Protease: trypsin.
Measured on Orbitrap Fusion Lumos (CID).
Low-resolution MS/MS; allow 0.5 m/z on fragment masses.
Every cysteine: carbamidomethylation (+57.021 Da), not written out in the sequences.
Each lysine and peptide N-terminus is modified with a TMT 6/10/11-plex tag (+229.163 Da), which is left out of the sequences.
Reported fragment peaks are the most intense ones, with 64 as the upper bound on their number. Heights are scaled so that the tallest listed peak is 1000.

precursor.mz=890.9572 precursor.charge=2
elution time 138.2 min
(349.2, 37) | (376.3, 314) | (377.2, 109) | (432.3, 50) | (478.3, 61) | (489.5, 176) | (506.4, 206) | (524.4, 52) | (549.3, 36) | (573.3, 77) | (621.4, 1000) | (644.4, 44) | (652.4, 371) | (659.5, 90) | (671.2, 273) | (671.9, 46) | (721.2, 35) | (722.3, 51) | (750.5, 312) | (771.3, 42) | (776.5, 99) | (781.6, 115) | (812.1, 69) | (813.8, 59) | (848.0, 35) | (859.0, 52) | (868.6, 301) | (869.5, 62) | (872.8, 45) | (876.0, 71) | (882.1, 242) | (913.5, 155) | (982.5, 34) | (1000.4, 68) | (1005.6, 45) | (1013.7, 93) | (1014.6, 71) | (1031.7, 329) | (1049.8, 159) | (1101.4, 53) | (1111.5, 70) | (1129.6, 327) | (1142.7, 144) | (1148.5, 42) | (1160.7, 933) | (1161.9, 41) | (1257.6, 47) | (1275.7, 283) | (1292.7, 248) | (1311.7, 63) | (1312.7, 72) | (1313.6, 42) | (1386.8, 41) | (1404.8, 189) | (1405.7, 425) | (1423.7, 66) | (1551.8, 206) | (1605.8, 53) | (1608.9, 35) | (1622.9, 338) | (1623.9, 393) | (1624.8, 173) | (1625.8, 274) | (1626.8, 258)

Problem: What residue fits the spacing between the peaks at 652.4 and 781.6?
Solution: Gap 129.2: glutamate (E), residue mass 129.0.

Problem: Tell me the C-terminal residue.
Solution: K (lysine).

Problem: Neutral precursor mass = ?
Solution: M = (m/z − 1.00728) × 2 = 1779.900 Da.

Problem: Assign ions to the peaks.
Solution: 376.3 (y1), 489.5 (y2), 652.4 (y3), 781.6 (y4), 868.6 (y5), 1031.7 (y6), 1160.7 (y7), 1275.7 (y8), 1404.8 (y9), 506.4 (b2), 621.4 (b3), 750.5 (b4), 913.5 (b5), 1000.4 (b6), 1129.6 (b7), 1292.7 (b8), 1405.7 (b9), 1013.7 (y6-H2O), 1142.7 (y7-H2O), 1257.6 (y8-H2O), 1386.8 (y9-H2O), 982.5 (b6-H2O), 1111.5 (b7-H2O), 349.2 (a1), 478.3 (a2), 882.1 (precursor-H2O++), 869.5 (y5 M+1), 1161.9 (y7 M+1)

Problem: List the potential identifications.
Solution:
1. FEDEYSEYLK (confidence 99%)

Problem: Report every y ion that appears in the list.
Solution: y1, y2, y3, y4, y5, y6, y7, y8 and y9.

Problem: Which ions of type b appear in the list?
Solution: b2, b3, b4, b5, b6, b7, b8 and b9.